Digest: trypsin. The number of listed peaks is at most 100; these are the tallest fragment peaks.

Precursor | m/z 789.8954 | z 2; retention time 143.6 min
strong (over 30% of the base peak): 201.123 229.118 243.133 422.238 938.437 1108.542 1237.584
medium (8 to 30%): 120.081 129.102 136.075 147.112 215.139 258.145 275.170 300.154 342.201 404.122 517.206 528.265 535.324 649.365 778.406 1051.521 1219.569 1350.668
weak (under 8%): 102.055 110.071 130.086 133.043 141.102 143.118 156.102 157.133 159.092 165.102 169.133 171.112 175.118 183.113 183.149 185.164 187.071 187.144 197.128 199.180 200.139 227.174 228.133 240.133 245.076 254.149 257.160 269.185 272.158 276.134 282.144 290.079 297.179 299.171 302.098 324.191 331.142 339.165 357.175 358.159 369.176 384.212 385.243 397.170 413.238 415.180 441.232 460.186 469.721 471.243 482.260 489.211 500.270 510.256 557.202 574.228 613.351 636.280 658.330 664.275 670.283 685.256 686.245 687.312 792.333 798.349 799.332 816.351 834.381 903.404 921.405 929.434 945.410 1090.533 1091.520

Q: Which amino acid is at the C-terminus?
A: Lysine, K.

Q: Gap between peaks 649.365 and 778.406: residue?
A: The gap amounts to 129.041; the matching residue is glutamate (E) at residue mass 129.043.

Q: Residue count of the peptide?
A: 13 residues in total.

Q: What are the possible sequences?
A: DILEGIC[Carbamidomethyl]ENLFQK, secure, 99%

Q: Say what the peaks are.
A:
| m/z | ion |
|---|---|
| 102.06 | immonium E |
| 120.08 | immonium F |
| 129.10 | y1-H2O |
| 130.09 | y1-NH3 |
| 133.04 | immonium C(cam) |
| 143.12 | internal GI-CO |
| 147.11 | y1 |
| 171.11 | internal GI |
| 187.07 | internal EG |
| 199.18 | internal IL-CO |
| 200.14 | internal NL-CO |
| 201.12 | a2 |
| 215.14 | internal LE-CO |
| 227.17 | internal IL |
| 228.13 | internal NL |
| 229.12 | b2 |
| 243.13 | internal LE |
| 257.16 | y2-H2O |
| 258.15 | y2-NH3 |
| 275.17 | y2 |
| 276.13 | internal FQ |
| 282.14 | internal LEG-H2O |
| 290.08 | internal C[Carbamidomethyl]E |
| 300.15 | internal LEG |
| 324.19 | b3-H2O |
| 331.14 | internal GIC[Carbamidomethyl] |
| 339.17 | internal ENL-H2O |
| 342.20 | b3 |
| 357.18 | internal ENL |
| 404.12 | internal C[Carbamidomethyl]EN |
| 413.24 | internal ILEG |
| 422.24 | y3 |
| 460.19 | internal EGIC[Carbamidomethyl] |
| 469.72 | y7++ |
| 471.24 | b4 |
| 500.27 | a5 |
| 510.26 | b5-H2O |
| 517.21 | internal IC[Carbamidomethyl]EN |
| 528.27 | b5 |
| 535.32 | y4 |
| 649.37 | y5 |
| 778.41 | y6 |
| 921.41 | y7-NH3 |
| 938.44 | y7 |
| 1051.52 | y8 |
| 1090.53 | y9-H2O |
| 1091.52 | y9-NH3 |
| 1108.54 | y9 |
| 1219.57 | y10-H2O |
| 1237.58 | y10 |
| 1350.67 | y11 |